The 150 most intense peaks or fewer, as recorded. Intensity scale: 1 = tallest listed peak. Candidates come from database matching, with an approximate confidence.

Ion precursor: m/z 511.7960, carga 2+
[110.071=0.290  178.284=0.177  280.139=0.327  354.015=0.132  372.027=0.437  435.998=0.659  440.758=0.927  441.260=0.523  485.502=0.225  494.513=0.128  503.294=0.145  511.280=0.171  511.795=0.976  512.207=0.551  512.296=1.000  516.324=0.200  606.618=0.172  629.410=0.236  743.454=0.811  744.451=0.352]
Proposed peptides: {"AAHNLVK[GG]R": 0.99}
Modified residues: a diglycine remnant of ubiquitin on K7
Chemical formula: C43H75N17O12
Calculated monoisotopic mass: 1021.5781 Da
Cleavages seen: 4 of 7
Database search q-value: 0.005
Source protein: ATP-dependent 6-phosphofructokinase, muscle type (Pfkm, P47857)
Residues: 101-108
Measured neutral mass: 1021.577 Da
Stretches of unproven order: V6-R8
Annotated peaks: 110.071 imm. H, 280.139 b3, 440.758 y6(2+), 441.260 y6(2+)+i, 511.795 prec(2+), 512.296 prec(2+)+i, 516.324 y3, 629.410 y4, 743.454 y5, 744.451 y5+i

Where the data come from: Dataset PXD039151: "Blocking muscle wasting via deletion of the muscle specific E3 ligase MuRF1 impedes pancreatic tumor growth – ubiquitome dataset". Derived from Mus musculus. Recorded for this sample: material: tibialis anterior muscle (pooled); extract: diGly (K-ε-GG) ubiquitin remnant peptide enrichment. Enzyme: trypsin. Instrument: Orbitrap Fusion Lumos, HCD.